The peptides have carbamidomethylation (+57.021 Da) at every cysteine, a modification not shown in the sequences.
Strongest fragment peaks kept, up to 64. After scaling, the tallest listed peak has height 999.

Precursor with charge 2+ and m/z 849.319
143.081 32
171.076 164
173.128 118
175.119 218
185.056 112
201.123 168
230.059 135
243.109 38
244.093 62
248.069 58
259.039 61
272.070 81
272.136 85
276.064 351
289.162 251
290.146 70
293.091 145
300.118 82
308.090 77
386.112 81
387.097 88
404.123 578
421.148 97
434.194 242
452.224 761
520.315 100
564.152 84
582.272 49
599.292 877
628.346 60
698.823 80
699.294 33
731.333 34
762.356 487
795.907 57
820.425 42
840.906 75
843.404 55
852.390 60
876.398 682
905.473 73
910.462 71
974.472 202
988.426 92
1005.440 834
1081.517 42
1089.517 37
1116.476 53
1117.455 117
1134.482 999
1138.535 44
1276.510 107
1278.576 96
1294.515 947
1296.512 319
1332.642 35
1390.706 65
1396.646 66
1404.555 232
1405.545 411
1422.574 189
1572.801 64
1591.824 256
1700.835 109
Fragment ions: 1134.48 y(8), 1294.52 y(9), 599.29 y(4), 1005.44 y(7), 452.22 y(3), 876.40 y(6), 404.12 b(3), 762.36 y(5), 1405.55 y(10)-17, 276.06 b(2), 289.16 y(2), 1404.56 y(10)-18, 175.12 y(1), 1422.57 y(10), 1117.46 y(8)-17, 1276.51 y(9)-18, 387.10 b(3)-17, 272.14 y(2)-17, 564.15 b(4), 386.11 b(3)-18, 244.09 internal DQ, 248.07 a(2), 1116.48 y(8)-18
Putative IDs:
* CDQCEENYFYNR [99%]
Modifications: only the fixed ones | Molecular formula: C70H96N20O26S2 | Calculated mass: 1696.6246 Da | Explained intensity: 69% | Bond coverage: 10 of 11 | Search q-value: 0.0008 | Organism: Homo sapiens | Order not shown by the fragments: C1-D2

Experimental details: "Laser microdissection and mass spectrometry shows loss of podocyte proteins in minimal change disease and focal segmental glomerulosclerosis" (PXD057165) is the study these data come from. Species: Homo sapiens. The sample: material: kidney glomeruli (laser-microdissected, FFPE biopsy); clinical group: primary focal segmental glomerulosclerosis. Peptides were produced with trypsin as the protease. Acquisition was done on Q Exactive.